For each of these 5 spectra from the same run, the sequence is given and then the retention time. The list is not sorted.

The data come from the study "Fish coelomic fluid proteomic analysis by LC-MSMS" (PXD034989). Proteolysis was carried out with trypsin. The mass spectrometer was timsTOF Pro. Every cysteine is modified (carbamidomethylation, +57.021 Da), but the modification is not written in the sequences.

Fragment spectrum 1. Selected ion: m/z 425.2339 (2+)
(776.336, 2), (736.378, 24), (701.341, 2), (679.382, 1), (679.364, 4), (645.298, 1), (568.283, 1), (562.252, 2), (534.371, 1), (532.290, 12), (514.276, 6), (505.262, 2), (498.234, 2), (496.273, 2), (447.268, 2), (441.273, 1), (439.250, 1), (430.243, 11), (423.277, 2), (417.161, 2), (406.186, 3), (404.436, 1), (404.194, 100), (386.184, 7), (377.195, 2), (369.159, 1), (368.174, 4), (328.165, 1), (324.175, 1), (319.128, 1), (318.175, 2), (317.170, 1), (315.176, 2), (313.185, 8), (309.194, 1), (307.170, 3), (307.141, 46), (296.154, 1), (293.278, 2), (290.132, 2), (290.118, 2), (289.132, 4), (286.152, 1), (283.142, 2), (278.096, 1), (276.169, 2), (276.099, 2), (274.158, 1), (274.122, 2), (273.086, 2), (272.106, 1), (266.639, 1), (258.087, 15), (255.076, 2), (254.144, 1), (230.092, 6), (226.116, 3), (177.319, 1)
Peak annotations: y2 (307.141), y3 (404.194), y4 (532.290), y5 (679.364), y6 (736.378), y2-H2O (289.132), y2-NH3 (290.118), y3-H2O (386.184), y4-H2O (514.276), internal PC (258.087), internal FK (276.169), internal GFKP (430.243)
Call: LGFKPCK (prob. 98%)
Retention time: 10.0 min

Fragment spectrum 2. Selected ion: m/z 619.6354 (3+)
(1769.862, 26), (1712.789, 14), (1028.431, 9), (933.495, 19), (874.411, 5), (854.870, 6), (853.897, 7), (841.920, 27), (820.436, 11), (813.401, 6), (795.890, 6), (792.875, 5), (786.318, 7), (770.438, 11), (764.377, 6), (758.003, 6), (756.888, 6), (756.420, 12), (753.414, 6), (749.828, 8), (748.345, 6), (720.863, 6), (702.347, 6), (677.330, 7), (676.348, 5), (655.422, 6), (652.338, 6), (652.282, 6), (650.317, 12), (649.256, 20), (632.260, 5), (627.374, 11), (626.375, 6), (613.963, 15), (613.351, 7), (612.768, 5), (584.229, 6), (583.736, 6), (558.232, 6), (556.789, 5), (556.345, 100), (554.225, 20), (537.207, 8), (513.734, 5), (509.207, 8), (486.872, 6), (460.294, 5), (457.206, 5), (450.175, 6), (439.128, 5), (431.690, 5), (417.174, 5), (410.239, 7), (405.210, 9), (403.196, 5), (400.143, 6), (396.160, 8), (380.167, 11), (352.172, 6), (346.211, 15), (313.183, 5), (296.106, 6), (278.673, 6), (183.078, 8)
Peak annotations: y3 (346.211), y5 (556.345), y5 2+ (278.673), y6 (655.422), y7 (770.438), y8 (933.495), y11 2+ (652.338), y12 2+ (720.863), y14 2+ (813.401), y15 2+ (841.920), y16 (1769.862), b5 (417.174), b6 (554.225), b8 (764.377), y7-NH3 (753.414), b5-NH3 (400.143), b6-NH3 (537.207), precursor-NH3 3+ (613.963), internal GNAH (380.167), internal PLAQ (410.239), internal CYD (439.128)
Call: SSGNAHPLCYDVPLAQK (prob. 99%)
Retention time: 42.6 min

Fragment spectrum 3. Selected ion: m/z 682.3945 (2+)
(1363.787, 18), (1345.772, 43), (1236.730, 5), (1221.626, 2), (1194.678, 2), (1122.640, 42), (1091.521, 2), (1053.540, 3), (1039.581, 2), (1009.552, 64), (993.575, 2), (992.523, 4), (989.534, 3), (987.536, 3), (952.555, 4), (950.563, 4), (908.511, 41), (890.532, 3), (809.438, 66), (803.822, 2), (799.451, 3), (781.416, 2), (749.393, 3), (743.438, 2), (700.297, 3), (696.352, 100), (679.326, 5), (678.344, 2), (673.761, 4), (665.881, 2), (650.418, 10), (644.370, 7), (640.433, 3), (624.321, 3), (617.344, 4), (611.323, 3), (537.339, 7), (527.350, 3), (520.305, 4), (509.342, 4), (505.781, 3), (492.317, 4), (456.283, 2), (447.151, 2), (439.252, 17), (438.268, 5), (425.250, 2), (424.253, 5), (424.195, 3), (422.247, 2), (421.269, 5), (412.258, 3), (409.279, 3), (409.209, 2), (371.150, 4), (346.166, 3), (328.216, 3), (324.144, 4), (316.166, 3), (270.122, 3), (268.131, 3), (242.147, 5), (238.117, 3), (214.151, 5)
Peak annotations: y5 (696.352), y6 (809.438), y7 (908.511), y8 (1009.552), y9 (1122.640), b2 (242.147), b4 (456.283), y5-H2O (678.344), y5-NH3 (679.326), y8-NH3 (992.523), b4-H2O (438.268), b4-NH3 (439.252), b5-H2O (537.339), b6-H2O (650.418), a2 (214.151), precursor (1363.787), internal WH (324.144)
Call: QLLTVIPTWHR (prob. 99%)
Retention time: 65.2 min

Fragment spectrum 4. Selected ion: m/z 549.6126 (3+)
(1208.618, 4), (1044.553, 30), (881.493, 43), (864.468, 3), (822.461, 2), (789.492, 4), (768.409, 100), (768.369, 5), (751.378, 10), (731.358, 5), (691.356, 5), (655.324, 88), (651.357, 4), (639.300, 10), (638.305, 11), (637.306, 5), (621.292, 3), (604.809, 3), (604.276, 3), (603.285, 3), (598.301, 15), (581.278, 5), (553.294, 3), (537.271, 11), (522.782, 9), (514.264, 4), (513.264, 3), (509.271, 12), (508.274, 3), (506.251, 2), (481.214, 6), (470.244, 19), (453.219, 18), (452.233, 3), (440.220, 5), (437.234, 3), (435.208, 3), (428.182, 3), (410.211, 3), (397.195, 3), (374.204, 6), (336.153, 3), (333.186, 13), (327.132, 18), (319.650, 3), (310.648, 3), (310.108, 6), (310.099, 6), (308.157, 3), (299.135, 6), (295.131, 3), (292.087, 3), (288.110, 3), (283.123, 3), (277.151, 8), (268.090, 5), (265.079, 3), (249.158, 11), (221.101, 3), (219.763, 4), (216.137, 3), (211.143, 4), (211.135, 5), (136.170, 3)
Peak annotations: y3 (333.186), y4 (470.244), y5 (598.301), y6 (655.324), y7 (768.409), y8 (881.493), y9 (1044.553), y9 2+ (522.782), b3 (327.132), b4 (440.220), b5 (603.285), y4-H2O (452.233), y4-NH3 (453.219), y5-NH3 (581.278), y6-H2O (637.306), y6-NH3 (638.305), y6-NH3 2+ (319.650), y7-NH3 (751.378), y8-NH3 (864.468), y9-NH3 2+ (514.264), b3-NH3 (310.099), a3 (299.135), internal PL (211.143), internal PLY (374.204), internal PLYY (537.271)
Call: NDPLYYIIGQHSAR (prob. 99%)
Retention time: 63.3 min

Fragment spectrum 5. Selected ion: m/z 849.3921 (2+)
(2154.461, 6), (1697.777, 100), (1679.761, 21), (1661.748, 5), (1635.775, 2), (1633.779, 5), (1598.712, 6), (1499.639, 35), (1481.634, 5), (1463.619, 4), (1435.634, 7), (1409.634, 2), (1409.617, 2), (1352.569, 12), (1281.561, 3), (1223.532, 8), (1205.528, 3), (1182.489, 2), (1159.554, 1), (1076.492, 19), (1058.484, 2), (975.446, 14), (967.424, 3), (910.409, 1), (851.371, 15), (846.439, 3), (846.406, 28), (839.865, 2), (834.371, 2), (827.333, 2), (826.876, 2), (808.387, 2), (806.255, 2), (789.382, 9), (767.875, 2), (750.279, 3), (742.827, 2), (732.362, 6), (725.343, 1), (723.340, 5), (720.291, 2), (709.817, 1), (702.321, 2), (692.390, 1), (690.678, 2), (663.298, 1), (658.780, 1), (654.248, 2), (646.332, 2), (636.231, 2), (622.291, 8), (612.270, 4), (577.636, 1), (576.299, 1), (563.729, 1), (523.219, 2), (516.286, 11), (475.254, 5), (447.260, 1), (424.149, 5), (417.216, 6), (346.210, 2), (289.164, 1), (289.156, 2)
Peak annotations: y2 (289.164), y3 (417.216), y4 (516.286), y6 (732.362), y7 (789.382), y8 (846.406), y9 (975.446), y10 (1076.492), y11 (1223.532), y11 2+ (612.270), y12 (1352.569), y13 (1499.639), y14 (1598.712), b3 (346.210), b4 (475.254), b5 (622.291), b6 (723.340), b11 (1182.489), b12 (1281.561), b13 (1409.617), y10-H2O (1058.484), y11-H2O (1205.528), y13-CH4SO (1435.634), y13-H2O (1481.634), b7-H2O (834.371), a4 (447.260), precursor (1697.777), internal FEM[+15.9949] (424.149), internal VFEM[+15.9949] (523.219)
Call: VVFEM[+15.9949]TEGGSEVQNR (prob. 99%)
Retention time: 31.8 min